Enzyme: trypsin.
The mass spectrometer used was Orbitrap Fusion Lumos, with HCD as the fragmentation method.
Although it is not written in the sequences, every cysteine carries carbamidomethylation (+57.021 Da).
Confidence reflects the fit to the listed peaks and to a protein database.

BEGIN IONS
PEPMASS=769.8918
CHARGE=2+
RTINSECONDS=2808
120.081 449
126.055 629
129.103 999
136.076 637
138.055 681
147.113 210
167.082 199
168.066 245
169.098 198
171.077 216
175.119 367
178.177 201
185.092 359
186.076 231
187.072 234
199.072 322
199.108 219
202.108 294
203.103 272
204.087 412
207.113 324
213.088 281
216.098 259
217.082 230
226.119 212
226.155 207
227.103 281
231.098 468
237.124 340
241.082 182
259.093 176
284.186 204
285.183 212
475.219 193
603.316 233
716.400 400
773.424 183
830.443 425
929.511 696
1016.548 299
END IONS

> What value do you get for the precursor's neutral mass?
From (m/z − 1.00728) × 2 we get 1537.769 Da.

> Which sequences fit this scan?
KPTEFIGGVSSTTQS
Conf.: firm, 99%

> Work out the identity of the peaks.
* 120.08 = F immonium
* 216.10 = y2-18
* 217.08 = y2-17
* 226.16 = b2
* 475.22 = int(PTEF)
* 603.32 = b5
* 716.40 = b6
* 773.42 = b7
* 830.44 = b8
* 929.51 = b9
* 1016.55 = b10

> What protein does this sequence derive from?
Band 4.1-like protein 3 (Epb41l3, Q9WV92, Mus musculus), residues 646 to 660.